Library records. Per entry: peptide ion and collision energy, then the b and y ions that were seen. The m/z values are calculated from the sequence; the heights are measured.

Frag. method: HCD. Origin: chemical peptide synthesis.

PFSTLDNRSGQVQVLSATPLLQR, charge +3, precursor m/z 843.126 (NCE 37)
- 175.119: 26.0 y1
- 245.128: 45.0 b2
- 332.160: 18.0 b3
- 416.262: 8.0 y3
- 433.208: 6.0 b4
- 602.291: 23.0 b11 2+
- 626.398: 54.0 y5
- 651.826: 11.0 b12 2+
- 715.855: 22.0 b13 2+
- 727.446: 25.0 y6
- 765.389: 8.0 b14 2+
- 798.483: 33.0 y7
- 877.008: 9.0 y16 2+
- 885.515: 100.0 y8
- 931.463: 12.0 b8
- 934.029: 48.0 y17 2+
- 991.543: 20.0 y18 2+
- 998.599: 84.0 y9
- 1018.495: 6.0 b9
- 1048.085: 14.0 y19 2+
- 1075.517: 12.0 b10
- 1097.668: 41.0 y10
- 1142.124: 54.0 y21 2+
- 1203.575: 11.0 b11
- 1215.659: 20.0 y22 2+
- 1225.726: 16.0 y11
- 1302.644: 15.0 b12

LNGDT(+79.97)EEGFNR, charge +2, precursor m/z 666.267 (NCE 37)
- 175.119: 24.0 y1
- 228.134: 27.0 b2
- 285.156: 5.0 b3
- 289.162: 15.0 y2
- 436.230: 9.0 y3
- 493.252: 100.0 y4
- 622.294: 86.0 y5
- 751.337: 47.0 y6
- 932.351: 6.0 y7
- 1104.399: 19.0 y9

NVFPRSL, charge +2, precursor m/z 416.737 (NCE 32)
- 132.102: 4.0 y1
- 214.119: 15.0 b2
- 219.134: 1.0 y2
- 236.648: 4.0 y4 2+
- 310.182: 2.0 y5 2+
- 361.187: 2.0 b3
- 375.235: 5.0 y3
- 472.288: 81.0 y4
- 619.356: 100.0 y5
- 718.425: 4.0 y6

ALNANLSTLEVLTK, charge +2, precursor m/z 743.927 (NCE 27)
- 147.113: 5.0 y1
- 185.128: 20.0 b2
- 248.160: 13.0 y2
- 299.171: 38.0 b3
- 361.245: 18.0 y3
- 370.208: 18.0 b4
- 460.313: 12.0 y4
- 484.251: 12.0 b5
- 589.356: 12.0 y5
- 597.336: 17.0 b6
- 651.867: 4.0 y12 2+
- 684.367: 2.0 b7
- 702.440: 12.0 y6
- 708.409: 2.0 y13 2+
- 803.487: 24.0 y7
- 890.519: 100.0 y8
- 898.499: 1.0 b9
- 1003.603: 36.0 y9
- 1027.542: 2.0 b10
- 1117.646: 52.0 y10
- 1126.610: 2.0 b11
- 1188.683: 24.0 y11
- 1302.726: 21.0 y12